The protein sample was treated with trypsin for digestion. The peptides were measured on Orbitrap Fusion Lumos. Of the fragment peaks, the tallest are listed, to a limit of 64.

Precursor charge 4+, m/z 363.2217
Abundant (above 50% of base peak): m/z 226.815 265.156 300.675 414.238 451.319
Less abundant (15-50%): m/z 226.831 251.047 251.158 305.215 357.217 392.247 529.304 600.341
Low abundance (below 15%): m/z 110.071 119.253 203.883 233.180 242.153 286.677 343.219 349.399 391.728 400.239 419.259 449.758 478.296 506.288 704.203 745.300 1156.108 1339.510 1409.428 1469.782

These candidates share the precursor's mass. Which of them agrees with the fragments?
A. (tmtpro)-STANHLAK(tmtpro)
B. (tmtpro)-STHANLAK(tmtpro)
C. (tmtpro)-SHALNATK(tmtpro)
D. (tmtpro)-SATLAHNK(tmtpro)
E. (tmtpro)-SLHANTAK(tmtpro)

Candidate C: (tmtpro)-SHALNATK(tmtpro).

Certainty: 99%
Interpreted peaks: 110.071: H immonium | 265.156: b(2)^2 | 300.675: b(3)^2 | 305.215: intact tag | 357.217: b(4)^2 | 392.247: b(1) | 414.238: b(5)^2 | 449.758: b(6)^2 | 451.319: y(1) | 529.304: b(2) | 600.341: b(3)